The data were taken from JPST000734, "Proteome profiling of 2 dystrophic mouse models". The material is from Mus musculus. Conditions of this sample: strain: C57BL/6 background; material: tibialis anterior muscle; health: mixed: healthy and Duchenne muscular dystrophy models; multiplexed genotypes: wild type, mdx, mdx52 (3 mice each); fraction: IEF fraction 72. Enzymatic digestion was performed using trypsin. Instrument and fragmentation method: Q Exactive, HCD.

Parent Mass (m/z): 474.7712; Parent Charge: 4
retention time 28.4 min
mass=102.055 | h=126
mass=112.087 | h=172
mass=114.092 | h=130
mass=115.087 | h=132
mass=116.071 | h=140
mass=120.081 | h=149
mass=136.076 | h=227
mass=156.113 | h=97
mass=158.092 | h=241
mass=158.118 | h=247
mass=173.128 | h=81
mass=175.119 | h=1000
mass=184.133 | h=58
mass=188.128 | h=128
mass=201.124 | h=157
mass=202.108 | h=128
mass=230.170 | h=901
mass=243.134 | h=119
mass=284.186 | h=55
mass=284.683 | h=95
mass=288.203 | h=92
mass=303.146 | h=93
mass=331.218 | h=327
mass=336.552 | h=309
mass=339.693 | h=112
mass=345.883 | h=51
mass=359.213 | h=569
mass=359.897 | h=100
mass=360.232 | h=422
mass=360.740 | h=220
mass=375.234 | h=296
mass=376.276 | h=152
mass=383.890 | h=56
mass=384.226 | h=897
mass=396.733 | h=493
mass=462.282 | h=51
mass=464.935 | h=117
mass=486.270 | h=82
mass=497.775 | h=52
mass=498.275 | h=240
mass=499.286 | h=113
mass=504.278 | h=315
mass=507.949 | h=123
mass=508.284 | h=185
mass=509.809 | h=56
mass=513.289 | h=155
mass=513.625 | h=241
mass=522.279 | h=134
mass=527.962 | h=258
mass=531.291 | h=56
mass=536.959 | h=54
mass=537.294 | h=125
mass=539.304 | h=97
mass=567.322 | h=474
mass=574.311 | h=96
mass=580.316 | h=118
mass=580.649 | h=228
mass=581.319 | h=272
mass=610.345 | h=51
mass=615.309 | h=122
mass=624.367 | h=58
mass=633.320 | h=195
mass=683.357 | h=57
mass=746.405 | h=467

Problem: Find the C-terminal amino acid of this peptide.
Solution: Arginine, R.

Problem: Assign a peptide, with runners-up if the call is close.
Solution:
  (tmt)-EYRK(tmt)DLEESIR, 99%

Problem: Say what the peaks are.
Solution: 175.119 y1; 230.170 whole tag; 384.226 b5^3+; 359.213 b1; 567.322 b5-17^2+; 746.405 y6; 331.218 a1; 504.278 y4; 375.234 y3; 513.625 y10^3+ isotope; 158.092 y1-17; 136.076 imm Y; 633.320 y5; 508.284 b8^3+ isotope; 112.087 imm R-17; 201.124 SI internal; 513.289 y10^3+; 522.279 b2; 102.055 imm E; 507.949 b8^3+; 615.309 y5-18; 243.134 LE internal; 464.935 b7^3+; 339.693 b3^2+; 288.203 y2; 486.270 y4-18; 173.128 SI-28 internal; 509.809 b4-17^2+; 536.959 b9^3+; 345.883 b4^3+

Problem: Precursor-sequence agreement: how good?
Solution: The error is +2.0 ppm relative to the theoretical m/z of 474.7702.